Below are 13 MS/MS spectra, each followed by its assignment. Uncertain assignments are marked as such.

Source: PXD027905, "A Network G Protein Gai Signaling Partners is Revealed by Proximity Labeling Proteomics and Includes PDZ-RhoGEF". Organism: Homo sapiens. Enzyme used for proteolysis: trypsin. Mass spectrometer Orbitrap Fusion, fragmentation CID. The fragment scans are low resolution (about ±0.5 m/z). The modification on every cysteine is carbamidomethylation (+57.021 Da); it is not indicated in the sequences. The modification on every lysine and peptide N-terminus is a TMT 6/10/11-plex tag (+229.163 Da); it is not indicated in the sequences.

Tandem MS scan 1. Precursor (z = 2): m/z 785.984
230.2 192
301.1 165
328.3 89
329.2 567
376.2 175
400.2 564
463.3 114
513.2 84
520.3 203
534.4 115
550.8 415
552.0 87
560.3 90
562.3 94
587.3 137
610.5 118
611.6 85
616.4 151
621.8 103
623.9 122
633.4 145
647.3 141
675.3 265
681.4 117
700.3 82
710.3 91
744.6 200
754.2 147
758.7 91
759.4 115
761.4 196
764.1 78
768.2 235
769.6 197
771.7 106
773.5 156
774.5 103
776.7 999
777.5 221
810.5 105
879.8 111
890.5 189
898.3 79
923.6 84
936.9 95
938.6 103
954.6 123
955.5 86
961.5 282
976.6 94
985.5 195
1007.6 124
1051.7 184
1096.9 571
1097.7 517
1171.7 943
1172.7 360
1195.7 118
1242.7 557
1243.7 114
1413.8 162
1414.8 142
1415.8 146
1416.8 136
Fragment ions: no assignments
Peptide call: none found

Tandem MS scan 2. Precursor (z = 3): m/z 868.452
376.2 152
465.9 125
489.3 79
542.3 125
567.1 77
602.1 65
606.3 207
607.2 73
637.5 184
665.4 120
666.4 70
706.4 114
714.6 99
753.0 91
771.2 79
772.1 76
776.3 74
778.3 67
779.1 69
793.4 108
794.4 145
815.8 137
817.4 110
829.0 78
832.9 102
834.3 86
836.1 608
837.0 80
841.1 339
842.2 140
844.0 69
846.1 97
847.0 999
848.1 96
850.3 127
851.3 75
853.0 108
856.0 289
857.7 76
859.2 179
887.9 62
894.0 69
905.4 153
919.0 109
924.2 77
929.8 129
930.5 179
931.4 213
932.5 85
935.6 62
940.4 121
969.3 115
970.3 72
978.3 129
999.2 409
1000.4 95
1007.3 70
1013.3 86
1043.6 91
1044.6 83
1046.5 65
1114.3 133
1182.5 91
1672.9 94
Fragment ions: no assignments
Peptide call: unidentified

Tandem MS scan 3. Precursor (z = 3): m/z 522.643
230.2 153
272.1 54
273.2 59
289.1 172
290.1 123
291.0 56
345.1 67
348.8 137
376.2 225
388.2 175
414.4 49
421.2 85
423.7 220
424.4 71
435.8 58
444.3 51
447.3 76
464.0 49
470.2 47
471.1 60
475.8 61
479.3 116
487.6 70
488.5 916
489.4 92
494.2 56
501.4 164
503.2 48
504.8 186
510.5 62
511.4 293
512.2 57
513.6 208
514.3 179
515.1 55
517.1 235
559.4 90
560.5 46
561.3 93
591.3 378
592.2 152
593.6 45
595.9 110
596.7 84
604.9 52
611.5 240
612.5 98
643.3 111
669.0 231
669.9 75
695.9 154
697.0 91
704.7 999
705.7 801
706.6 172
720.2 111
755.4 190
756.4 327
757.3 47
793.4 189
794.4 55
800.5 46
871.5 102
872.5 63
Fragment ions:
| m/z | ion |
|---|---|
| 376.2 | y1 |
| 488.5 | y4^2 |
| 611.5 | y6^2 |
| 345.1 | b1 |
| 591.3 | b3 |
| 720.2 | b4 |
| 595.9 | b6^2 |
| 592.2 | b3 M+1 |
Peptide call: DMDELKK
Match probability: 0.55

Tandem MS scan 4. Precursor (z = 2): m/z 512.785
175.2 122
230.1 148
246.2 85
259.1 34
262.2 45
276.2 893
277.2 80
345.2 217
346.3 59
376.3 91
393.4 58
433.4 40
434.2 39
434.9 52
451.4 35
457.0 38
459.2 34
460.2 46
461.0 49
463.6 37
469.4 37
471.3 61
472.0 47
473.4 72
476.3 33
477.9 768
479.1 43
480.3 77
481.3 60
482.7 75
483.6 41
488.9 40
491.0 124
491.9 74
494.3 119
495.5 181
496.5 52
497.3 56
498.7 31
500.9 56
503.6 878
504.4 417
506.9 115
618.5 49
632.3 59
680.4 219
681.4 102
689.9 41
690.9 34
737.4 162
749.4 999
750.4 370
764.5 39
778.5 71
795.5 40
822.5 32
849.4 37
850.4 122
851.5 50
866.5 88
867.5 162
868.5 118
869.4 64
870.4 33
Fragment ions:
| m/z | ion |
|---|---|
| 175.2 | y1 |
| 345.2 | y3 |
| 632.3 | y6 |
| 393.4 | b1 |
| 494.3 | b2 |
| 680.4 | b4 |
| 737.4 | b5 |
| 850.4 | b6 |
| 476.3 | b2-H2O |
| 822.5 | a6 |
| 503.6 | precursor-H2O^2 |
| 681.4 | b4 M+1 |
| 851.5 | b6 M+1 |
Peptide call: YTGEGLR
Match probability: 0.50

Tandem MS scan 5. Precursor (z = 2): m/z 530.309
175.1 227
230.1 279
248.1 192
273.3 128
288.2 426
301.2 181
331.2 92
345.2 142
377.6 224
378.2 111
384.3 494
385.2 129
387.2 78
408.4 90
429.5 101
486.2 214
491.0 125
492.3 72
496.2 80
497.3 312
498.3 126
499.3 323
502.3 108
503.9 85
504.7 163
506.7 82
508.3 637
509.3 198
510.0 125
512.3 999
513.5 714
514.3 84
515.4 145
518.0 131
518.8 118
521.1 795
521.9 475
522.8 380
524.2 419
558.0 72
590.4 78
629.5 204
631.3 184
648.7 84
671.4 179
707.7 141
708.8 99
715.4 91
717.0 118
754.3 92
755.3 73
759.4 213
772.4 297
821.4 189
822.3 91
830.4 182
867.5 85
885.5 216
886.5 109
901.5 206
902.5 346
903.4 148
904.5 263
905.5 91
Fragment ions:
| m/z | ion |
|---|---|
| 175.1 | y1 |
| 288.2 | y2 |
| 631.3 | y6 |
| 759.4 | y7 |
| 301.2 | b1 |
| 486.2 | b3 |
| 671.4 | b5 |
| 772.4 | b6 |
| 885.5 | b7 |
| 754.3 | b6-H2O |
| 867.5 | b7-H2O |
| 521.1 | precursor-H2O^2 |
| 886.5 | b7 M+1 |
Peptide call: AQGGQTIR
Match probability: 0.75

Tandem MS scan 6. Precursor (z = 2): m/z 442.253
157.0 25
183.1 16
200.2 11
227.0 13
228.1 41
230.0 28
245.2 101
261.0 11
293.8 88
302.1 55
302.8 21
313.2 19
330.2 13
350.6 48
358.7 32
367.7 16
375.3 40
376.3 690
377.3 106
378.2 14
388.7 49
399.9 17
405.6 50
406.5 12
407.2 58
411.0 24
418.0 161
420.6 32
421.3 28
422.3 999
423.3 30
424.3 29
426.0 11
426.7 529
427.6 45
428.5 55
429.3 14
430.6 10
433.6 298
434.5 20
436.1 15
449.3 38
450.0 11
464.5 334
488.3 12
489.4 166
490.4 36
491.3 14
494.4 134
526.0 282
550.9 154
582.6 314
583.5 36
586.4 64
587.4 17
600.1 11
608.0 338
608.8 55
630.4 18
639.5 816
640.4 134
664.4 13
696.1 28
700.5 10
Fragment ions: no assignments
Peptide call: unassigned

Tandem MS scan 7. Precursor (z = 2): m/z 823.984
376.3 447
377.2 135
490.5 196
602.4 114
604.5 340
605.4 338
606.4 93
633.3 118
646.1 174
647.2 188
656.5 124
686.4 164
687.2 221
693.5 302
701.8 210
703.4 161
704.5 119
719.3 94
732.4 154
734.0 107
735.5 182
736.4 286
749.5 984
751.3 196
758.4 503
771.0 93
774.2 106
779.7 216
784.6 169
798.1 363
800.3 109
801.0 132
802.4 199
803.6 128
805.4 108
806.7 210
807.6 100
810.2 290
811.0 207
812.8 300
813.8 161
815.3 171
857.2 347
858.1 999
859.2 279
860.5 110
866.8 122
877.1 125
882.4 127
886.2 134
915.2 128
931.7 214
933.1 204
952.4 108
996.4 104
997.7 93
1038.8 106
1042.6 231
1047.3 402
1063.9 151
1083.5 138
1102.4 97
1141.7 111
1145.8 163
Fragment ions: no assignments
Peptide call: unknown

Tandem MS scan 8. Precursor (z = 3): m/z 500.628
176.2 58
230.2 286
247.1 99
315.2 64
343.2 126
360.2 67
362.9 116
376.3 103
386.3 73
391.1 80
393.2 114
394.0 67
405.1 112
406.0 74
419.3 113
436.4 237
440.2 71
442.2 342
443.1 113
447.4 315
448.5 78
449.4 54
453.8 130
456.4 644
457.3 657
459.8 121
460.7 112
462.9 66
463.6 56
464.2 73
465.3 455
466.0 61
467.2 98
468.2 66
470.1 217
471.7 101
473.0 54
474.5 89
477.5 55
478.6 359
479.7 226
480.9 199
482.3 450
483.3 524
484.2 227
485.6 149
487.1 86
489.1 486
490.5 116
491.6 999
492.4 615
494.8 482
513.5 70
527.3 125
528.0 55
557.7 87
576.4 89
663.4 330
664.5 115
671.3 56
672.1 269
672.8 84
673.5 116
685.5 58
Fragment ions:
| m/z | ion |
|---|---|
| 376.3 | y1 |
| 447.4 | y2 |
| 576.4 | y3 |
| 663.4 | y4 |
| 489.1 | y7^2 |
| 557.7 | y8^2 |
| 386.3 | b1 |
| 362.9 | b4^2 |
| 419.3 | b5^2 |
| 462.9 | b6^2 |
| 527.3 | b7^2 |
| 494.8 | precursor-H2O^3 |
| 448.5 | y2 M+1 |
| 664.5 | y4 M+1 |
Peptide call: RHNSISEAK
Match probability: 0.85
PTMs: only the fixed ones | Share of listed intensity explained: 21% | Backbone bonds with an ion: 7 of 8 | Source protein: 1-phosphatidylinositol 4,5-bisphosphate phosphodiesterase beta-3 (PLCB3, Q01970)

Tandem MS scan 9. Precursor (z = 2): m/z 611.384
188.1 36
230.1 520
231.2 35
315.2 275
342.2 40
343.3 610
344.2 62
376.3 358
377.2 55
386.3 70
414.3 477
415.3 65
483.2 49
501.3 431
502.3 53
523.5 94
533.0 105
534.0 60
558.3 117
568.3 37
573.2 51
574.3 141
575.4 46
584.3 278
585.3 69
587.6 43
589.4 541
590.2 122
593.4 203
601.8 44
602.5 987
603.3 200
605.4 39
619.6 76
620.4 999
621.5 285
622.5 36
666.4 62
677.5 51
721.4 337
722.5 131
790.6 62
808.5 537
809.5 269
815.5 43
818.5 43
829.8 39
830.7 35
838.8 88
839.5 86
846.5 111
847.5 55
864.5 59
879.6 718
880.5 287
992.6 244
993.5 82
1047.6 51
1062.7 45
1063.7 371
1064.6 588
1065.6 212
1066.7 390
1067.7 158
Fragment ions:
| m/z | ion |
|---|---|
| 376.3 | y1 |
| 523.5 | y2 |
| 620.4 | y3 |
| 721.4 | y4 |
| 808.5 | y5 |
| 879.6 | y6 |
| 343.3 | b1 |
| 414.3 | b2 |
| 501.3 | b3 |
| 846.5 | b6 |
| 790.6 | y5-H2O |
| 584.3 | b4-H2O |
| 315.2 | a1 |
| 386.3 | a2 |
| 818.5 | a6 |
| 377.2 | y1 M+1 |
| 415.3 | b2 M+1 |
| 502.3 | b3 M+1 |
| 585.3 | b4-H2O M+1 |
| 621.5 | y3 M+1 |
| 722.5 | y4 M+1 |
| 809.5 | y5 M+1 |
| 847.5 | b6 M+1 |
| 880.5 | y6 M+1 |
Peptide call: LASTPFK
Match probability: 0.90
PTMs: only the fixed ones | Share of listed intensity explained: 52% | Backbone bonds with an ion: 6 of 6 | Source protein: Lamina-associated polypeptide 2, isoform alpha (TMPO, P42166)

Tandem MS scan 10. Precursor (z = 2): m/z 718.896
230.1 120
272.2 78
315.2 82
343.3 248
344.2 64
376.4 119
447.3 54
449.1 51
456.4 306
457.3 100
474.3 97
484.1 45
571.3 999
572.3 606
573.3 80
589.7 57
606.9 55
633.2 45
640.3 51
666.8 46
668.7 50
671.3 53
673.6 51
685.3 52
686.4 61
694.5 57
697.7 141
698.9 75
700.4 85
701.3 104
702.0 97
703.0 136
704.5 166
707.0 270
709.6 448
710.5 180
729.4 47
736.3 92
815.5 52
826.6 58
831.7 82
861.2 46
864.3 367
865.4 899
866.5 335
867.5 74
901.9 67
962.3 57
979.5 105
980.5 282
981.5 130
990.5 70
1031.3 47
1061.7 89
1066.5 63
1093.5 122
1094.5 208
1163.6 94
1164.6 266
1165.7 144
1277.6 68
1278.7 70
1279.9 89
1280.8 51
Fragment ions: no assignments
Peptide call: none found

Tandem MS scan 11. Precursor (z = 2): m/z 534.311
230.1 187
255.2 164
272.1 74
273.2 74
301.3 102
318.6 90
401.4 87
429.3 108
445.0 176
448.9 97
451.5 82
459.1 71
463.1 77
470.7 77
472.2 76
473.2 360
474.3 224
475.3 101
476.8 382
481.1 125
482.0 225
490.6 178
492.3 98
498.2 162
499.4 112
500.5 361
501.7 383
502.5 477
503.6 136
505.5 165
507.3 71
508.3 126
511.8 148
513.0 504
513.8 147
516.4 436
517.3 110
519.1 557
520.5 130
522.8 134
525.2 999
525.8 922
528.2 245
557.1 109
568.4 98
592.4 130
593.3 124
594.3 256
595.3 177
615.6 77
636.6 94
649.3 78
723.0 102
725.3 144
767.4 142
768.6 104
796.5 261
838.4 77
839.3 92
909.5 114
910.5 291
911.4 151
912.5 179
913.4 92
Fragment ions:
| m/z | ion |
|---|---|
| 272.1 | y2 |
| 568.4 | y5 |
| 767.4 | y7 |
| 301.3 | b1 |
| 429.3 | b2 |
| 500.5 | b3 |
| 725.3 | b5 |
| 796.5 | b6 |
| 255.2 | y2-NH3 |
| 401.4 | a2 |
| 472.2 | a3 |
| 525.2 | precursor-H2O^2 |
Peptide call: AQAPQAPR
Match probability: 0.45

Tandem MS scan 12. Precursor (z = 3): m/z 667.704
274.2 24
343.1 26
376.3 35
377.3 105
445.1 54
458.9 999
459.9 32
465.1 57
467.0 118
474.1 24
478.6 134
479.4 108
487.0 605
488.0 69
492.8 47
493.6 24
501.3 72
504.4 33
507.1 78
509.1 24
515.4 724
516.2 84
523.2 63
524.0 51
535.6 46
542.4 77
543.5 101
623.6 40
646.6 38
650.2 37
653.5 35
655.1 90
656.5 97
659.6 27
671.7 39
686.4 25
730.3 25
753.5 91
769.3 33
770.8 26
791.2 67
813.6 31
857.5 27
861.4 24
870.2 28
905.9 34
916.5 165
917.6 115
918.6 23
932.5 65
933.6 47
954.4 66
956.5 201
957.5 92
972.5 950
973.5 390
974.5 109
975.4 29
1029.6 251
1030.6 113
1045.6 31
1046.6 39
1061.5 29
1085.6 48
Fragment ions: no assignments
Peptide call: unidentified

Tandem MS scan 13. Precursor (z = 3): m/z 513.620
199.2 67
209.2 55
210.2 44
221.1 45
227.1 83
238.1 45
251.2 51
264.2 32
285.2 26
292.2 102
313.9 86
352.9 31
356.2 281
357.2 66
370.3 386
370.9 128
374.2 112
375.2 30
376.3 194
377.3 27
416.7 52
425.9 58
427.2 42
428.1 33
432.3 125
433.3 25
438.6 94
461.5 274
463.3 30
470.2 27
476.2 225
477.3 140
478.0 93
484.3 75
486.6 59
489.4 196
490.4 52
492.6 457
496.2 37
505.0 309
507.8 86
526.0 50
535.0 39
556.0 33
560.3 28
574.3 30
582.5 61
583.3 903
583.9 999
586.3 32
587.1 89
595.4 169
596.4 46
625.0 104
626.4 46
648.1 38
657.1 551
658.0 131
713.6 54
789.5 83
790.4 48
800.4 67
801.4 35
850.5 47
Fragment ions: no assignments
Peptide call: no reliable match